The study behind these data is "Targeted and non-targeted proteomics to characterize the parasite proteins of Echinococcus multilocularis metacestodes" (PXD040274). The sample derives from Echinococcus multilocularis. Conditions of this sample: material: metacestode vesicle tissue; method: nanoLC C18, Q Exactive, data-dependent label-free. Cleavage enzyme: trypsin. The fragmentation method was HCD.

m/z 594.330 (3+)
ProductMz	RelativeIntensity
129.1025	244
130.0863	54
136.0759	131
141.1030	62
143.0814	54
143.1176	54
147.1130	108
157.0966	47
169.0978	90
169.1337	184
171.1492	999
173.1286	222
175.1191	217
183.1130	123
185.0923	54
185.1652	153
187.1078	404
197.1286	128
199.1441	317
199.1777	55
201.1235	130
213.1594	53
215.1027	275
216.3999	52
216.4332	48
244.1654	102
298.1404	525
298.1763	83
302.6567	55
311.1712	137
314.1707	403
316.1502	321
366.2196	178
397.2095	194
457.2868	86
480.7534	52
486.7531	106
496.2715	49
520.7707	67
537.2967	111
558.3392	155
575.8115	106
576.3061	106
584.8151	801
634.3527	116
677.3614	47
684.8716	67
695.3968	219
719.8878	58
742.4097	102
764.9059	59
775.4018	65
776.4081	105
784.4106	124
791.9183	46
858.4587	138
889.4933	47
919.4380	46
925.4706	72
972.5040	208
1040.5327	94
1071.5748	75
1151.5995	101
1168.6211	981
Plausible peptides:
1) VVDVTVPVNYHTGRPK (prob. 99%)
Chemical formula: C80H129N23O23; Backbone bonds with an ion: 13 of 15; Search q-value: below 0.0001; Protein: FUS interacting serine arginine rich protein 1 (EmuJ_000710900, A0A068YBJ7); Location: 32-47; Species: Echinococcus multilocularis; Measured neutral mass: 1779.968 Da; Order not shown by the fragments: G13-R14
Peaks accounted for:
- y1, 147.1130
- y2, 244.1654
- y4, 457.2868
- y5, 558.3392
- y6, 695.3968
- y7, 858.4587
- y8, 972.5040
- y8²⁺, 486.7531
- y9, 1071.5748
- y10, 1168.6211
- y10²⁺, 584.8151
- y11²⁺, 634.3527
- y12²⁺, 684.8716
- y14²⁺, 791.9183
- b2, 199.1441
- b3, 314.1707
- y1-H2O, 129.1025
- y1-NH3, 130.0863
- y10-NH3, 1151.5995
- y10-H2O²⁺, 575.8115
- y10-NH3²⁺, 576.3061
- b5-H2O, 496.2715
- a2, 171.1492
- int(VP-CO), 169.1337
- int(VT-CO), 173.1286
- int(VT-H2O), 183.1130
- int(VD-CO), 187.1078
- int(VP), 197.1286
- int(VT), 201.1235
- int(VD), 215.1027
- int(DVT-H2O), 298.1404
- int(TVP), 298.1763
- int(PVN), 311.1712
- int(DVT), 316.1502
- imm(Y), 136.0759